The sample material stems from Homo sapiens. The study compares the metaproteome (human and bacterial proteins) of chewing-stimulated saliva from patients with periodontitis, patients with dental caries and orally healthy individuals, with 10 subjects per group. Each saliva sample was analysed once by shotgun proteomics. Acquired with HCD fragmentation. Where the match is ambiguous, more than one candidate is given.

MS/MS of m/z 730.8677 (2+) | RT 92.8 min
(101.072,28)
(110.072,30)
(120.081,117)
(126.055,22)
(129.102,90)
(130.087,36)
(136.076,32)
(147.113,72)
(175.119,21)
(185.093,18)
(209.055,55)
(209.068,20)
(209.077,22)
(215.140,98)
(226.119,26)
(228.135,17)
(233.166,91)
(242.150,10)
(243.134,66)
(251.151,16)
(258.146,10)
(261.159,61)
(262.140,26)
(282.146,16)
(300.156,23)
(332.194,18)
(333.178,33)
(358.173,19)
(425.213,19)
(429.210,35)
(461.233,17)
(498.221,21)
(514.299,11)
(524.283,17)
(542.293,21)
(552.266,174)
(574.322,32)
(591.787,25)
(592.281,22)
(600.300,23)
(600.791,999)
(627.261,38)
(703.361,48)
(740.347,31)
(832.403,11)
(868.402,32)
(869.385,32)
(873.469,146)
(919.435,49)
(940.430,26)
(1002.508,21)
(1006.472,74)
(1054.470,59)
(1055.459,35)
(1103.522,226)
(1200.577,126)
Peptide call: LFPPSSEELQAN(deam)K 0.99
Elemental formula: C65H101N15O23; Calculated mass: 1459.7195 Da; Precursor error: +0.9 ppm; Explained intensity: 77%; Backbone bonds with an ion: 11 of 12; Neutral mass: 1459.721 Da; Order not shown by the fragments: L1-F2
Peak identities: 101.072: imm(Q), 120.081: imm(F), 129.102: y1-H2O, 130.087: y1-NH3, 147.113: y1, 185.093: int PS, 215.140: int EL-CO, 233.166: a2, 242.150: int LQ, 243.134: int EL, 261.159: b2, 262.140: y2, 282.146: int PPS, 333.178: y3, 461.233: y4, 498.221: int PPSSE, 524.283: b5-H2O, 542.293: b5, 552.266: y10^2, 574.322: y5, 591.787: y11-H2O^2, 592.281: y11-NH3^2, 600.791: y11^2, 627.261: int PPSSEE, 703.361: y6, 832.403: y7, 919.435: y8, 1006.472: y9, 1103.522: y10, 1200.577: y11